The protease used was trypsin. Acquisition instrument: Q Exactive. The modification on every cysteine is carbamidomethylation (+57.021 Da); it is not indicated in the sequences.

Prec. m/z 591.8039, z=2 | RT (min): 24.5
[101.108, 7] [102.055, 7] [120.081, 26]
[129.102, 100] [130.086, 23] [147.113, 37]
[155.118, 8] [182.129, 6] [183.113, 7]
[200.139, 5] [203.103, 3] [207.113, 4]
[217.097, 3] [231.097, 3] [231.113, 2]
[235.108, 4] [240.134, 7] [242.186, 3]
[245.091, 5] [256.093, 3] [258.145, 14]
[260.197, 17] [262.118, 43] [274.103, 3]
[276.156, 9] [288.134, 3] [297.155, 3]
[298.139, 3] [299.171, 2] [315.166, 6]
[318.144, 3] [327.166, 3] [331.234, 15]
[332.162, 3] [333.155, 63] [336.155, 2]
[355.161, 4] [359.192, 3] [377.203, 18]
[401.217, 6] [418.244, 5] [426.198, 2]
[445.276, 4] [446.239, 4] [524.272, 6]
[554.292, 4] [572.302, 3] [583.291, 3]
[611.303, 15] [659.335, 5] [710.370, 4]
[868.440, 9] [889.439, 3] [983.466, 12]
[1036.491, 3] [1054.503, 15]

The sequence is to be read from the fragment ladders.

Converting the precursor at m/z 591.8039 (2+) to neutral mass gives 1181.593 Da.

y series, reading in from the C-terminus, initial value water plus a proton (19.018):
y1 147.113: +128.095 = K
y2 276.156: +129.043 = E
y3 377.203: +101.047 = T
y4 524.272: +147.069 = F
y5 611.303: +87.031 = S
y6 710.370: +99.067 = V
y8 868.440: +158.070 = maybe A + S, or G + T; order not shown
y9 983.466: +115.026 = D
y10 1054.503: +71.037 = A
From the end of the y ladder to the whole peptide (MH+): 128.10 = K

b ions in order from the N-terminus, measured from a proton (1.007):
b2 200.139: +199.132 = maybe A + K; order not shown
b3 315.166: +115.027 = D
b(n) 572.302: +257.136 = maybe A + W, or E + K, or R + T; order not shown
b(n) 659.335: +87.033 = S
b(n) 1036.491: +377.156 = a stretch that the mass alone does not identify
What remains between the final b ion and the whole peptide (MH+, less water)? 128.10 = K

Sequence with mass gaps: KAD[158.070 Da]VSFTEK.

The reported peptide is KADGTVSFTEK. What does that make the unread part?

158.070 = GT (calculated 158.069)
Total: 1181.593 Da calculated, 1181.593 Da from the precursor.

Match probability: 99%
Ion assignments: 101.108 a_1, 102.055 immonium E, 120.081 immonium F, 129.102 y_1-18, 130.086 y_1-17, 147.113 y_1, 182.129 b_2-18, 183.113 b_2-17, 200.139 b_2, 203.103 TE-28 internal, 207.113 SF-28 internal, 217.097 SF-18 internal, 231.097 TE internal, 235.108 SF internal, 256.093 DGT-18 internal, 258.145 y_2-18, 274.103 DGT internal, 276.156 y_2, 297.155 b_3-18, 298.139 b_3-17, 315.166 b_3, 318.144 SFT-18 internal, 336.155 SFT internal, 355.161 b_4-17, 359.192 y_3-18, 377.203 y_3, 524.272 y_4, 554.292 b_6-18, 572.302 b_6, 583.291 p-17^2, 611.303 y_5, 659.335 b_7, 710.370 y_6, 868.440 y_8, 889.439 b_9-18, 983.466 y_9, 1036.491 b_10, 1054.503 y_10